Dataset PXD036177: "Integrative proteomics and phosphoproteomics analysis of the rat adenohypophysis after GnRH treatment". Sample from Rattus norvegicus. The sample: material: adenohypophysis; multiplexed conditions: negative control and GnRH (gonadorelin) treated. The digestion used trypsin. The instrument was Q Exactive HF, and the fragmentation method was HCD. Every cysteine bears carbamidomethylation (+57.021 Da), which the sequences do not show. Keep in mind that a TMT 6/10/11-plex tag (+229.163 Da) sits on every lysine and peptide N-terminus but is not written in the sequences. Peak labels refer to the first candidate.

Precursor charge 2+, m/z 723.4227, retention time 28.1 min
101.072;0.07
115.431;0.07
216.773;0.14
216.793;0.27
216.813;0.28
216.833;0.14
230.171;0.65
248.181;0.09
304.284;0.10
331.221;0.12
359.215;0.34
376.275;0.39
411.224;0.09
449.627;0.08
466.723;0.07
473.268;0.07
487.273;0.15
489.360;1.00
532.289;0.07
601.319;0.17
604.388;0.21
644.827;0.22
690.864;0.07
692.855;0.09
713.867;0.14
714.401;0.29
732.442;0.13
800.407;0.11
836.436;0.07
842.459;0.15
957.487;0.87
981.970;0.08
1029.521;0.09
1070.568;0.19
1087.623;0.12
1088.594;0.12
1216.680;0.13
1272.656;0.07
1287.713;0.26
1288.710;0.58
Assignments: 489.360 (y_2) | 957.487 (b_6) | 230.171 (cleaved tag) | 376.275 (y_1) | 359.215 (b_1) | 714.401 (b_4) | 604.388 (y_3) | 1070.568 (b_7) | 601.319 (b_3) | 842.459 (b_5) | 487.273 (b_2) | 732.442 (y_4) | 331.221 (a_1) | 1087.623 (y_7) | 101.072 (imm. Q)
Call: EQNLQDIK
Assignment confidence: 99%
PTMs: only the fixed ones; Monoisotopic mass: 1444.8291 Da; Matched intensity: 58%; Source protein: Alpha-adducin (Add1, Q63028); Protein positions: 508-515; Taxon: Rattus norvegicus; Order not shown by the fragments: none